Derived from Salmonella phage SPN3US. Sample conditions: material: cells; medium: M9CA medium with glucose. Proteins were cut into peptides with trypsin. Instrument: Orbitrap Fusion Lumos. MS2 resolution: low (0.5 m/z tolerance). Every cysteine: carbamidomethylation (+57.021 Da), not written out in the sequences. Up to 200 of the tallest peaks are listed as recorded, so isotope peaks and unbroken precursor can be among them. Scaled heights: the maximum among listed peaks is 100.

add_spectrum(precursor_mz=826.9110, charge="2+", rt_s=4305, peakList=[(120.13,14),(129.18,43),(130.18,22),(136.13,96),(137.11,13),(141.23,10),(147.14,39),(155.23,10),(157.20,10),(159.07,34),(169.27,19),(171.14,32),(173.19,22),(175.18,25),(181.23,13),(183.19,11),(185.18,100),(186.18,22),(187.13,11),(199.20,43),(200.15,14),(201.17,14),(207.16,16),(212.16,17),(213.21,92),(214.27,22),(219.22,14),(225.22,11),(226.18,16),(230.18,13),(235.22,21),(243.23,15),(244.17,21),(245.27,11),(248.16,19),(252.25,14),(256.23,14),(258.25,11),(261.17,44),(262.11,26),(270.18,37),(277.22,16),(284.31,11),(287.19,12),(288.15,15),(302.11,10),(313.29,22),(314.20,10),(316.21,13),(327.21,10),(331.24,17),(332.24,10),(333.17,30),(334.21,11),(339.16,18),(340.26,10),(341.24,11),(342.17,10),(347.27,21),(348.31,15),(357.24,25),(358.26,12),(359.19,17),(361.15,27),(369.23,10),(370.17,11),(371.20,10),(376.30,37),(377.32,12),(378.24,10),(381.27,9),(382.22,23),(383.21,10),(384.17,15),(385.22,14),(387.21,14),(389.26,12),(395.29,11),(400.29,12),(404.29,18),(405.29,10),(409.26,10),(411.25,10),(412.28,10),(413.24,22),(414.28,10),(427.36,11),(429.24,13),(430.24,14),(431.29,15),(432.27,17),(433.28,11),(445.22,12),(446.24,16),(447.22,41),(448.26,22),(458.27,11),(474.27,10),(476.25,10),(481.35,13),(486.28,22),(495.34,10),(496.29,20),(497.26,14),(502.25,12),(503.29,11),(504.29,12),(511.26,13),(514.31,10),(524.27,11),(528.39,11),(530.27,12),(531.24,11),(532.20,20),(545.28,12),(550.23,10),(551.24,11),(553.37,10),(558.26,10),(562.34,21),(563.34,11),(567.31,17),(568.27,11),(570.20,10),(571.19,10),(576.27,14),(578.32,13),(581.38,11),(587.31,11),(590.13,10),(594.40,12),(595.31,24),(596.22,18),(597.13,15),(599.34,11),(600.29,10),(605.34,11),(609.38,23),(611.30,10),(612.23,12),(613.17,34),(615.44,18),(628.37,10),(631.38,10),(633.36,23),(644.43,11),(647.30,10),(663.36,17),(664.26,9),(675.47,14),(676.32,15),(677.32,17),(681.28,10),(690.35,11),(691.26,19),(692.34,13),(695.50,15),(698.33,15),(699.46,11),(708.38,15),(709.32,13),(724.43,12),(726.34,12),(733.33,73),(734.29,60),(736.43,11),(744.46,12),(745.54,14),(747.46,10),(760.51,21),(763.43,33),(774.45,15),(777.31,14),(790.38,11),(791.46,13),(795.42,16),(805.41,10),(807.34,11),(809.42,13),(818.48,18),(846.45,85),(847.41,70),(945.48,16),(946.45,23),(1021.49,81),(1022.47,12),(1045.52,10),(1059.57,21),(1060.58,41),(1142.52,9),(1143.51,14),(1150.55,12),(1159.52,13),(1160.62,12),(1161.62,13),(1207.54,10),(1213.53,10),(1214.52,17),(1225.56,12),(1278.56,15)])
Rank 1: VLYAM(+15.99)NVLGNDWNK
How sure: near certain
Modifications: oxidation on M5; Precursor mass error: +2.8 ppm; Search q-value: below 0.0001; Stretches of unproven order: V1-L2, A4-M5
Annotation:
| m/z | ion |
|---|---|
| 129.18 | y_1-H2O |
| 136.13 | Imm-Y |
| 147.14 | y_1 |
| 159.07 | Imm-W |
| 185.18 | a_2 |
| 213.21 | b_2 |
| 244.17 | y_2-NH3 |
| 261.17 | y_2 |
| 376.30 | b_3 |
| 377.32 | b_3+i |
| 429.24 | b_4-H2O or y_3-H2O |
| 447.22 | y_3 |
| 545.28 | y_4-NH3 |
| 562.34 | y_4 |
| 576.27 | b_5-H2O |
| 594.40 | b_5 |
| 676.32 | y_5 |
| 690.35 | b_6-H2O |
| 708.38 | b_6 |
| 733.33 | y_6 |
| 790.38 | b_7-NH3 |
| 807.34 | b_7 |
| 846.45 | y_7 |
| 945.48 | y_8 |
| 1059.57 | y_9 |